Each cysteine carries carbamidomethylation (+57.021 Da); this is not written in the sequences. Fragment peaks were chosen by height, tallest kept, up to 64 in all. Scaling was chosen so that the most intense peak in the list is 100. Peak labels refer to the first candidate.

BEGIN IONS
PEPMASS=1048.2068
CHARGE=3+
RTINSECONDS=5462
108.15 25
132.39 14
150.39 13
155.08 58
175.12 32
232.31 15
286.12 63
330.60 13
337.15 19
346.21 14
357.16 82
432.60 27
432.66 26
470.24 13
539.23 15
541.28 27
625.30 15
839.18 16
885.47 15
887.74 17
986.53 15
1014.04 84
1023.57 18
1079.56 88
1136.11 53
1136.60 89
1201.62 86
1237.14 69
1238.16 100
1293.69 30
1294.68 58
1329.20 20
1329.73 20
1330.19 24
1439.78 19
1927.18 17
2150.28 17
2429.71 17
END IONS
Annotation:
| m/z | ion |
|---|---|
| 175.12 | y1 |
| 885.47 | y16 2+ |
| 1014.04 | y19 2+ |
| 1079.56 | y20 2+ |
| 1136.11 | y21 2+ |
| 1201.62 | y22 2+ |
| 1237.14 | y23 2+ |
| 1293.69 | y24 2+ |
| 1329.20 | y25 2+ |
| 337.15 | b4-H2O |
| 539.23 | b6-H2O |
| 286.12 | internal-PGM |
| 357.16 | internal-PVC |
| 470.24 | internal-PGMAL |
| 541.28 | internal-PGMALA |
ID: EAPGMALAMLMGSLNVTPLGMLSRPVCGIR
ID confidence: 0.90
Molecular formula: C134H232N38O38S5 | Calculated monoisotopic mass: 3141.5993 Da | Precursor mass error: -0.2 ppm | Intensity explained: 52% | Cleavages seen: 9 of 29 | Species: Mus musculus | Measured neutral mass: 3141.599 Da

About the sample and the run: Species: Mus musculus. Sample details: strain: C57BL/6J; material: hippocampus; time: 7 days after status epilepticus induction. Digestion: trypsin. Instrument = Q Exactive.